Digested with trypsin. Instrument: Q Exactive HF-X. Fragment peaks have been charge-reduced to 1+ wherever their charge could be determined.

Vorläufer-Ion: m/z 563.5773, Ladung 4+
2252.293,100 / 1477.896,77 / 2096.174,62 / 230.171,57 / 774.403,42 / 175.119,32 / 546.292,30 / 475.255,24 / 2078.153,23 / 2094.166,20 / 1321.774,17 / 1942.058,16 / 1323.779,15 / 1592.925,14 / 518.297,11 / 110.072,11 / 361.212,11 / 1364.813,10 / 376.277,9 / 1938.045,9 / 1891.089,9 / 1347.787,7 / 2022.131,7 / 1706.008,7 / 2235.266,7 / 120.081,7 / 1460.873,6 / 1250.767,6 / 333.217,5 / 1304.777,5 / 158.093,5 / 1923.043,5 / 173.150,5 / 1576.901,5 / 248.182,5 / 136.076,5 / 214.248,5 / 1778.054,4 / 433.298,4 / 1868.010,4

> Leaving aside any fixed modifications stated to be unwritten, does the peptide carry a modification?
Yes, it is modified: a TMT 6/10/11-plex tag on the N-terminus, a TMT 6/10/11-plex tag on K9 and a TMT 6/10/11-plex tag on K11.

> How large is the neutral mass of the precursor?
With 1.00728 as the proton mass, (m/z − 1.00728) × 4 = 2250.280 Da.

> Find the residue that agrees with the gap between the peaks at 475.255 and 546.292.
Observed difference: 71.037. Matching residue: alanine (A). Residue mass: 71.037.

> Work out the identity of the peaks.
175.119 = y1 | 1250.767 = y6 | 1364.813 = y7 | 1477.896 = y8 | 1592.925 = y9 | 1706.008 = y10 | 1891.089 = y12 | 361.212 = b1 | 475.255 = b2 | 546.292 = b3 | 774.403 = b5 | 158.093 = y1-NH3 | 1347.787 = y7-NH3 | 1460.873 = y8-NH3 | 333.217 = a1 | 518.297 = a3 | 230.171 = tag ion

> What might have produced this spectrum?
[TMT6plex]-MNALDLNMK[TMT6plex]TK[TMT6plex]ER
Confidence: 0.99
Runners-up: none in contention

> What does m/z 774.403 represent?
m/z 774.403: b5, the first 5 residues (MNALD), charge 1+.

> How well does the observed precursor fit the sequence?
m/z calculated: 563.5772. Resulting error: +0.2 ppm.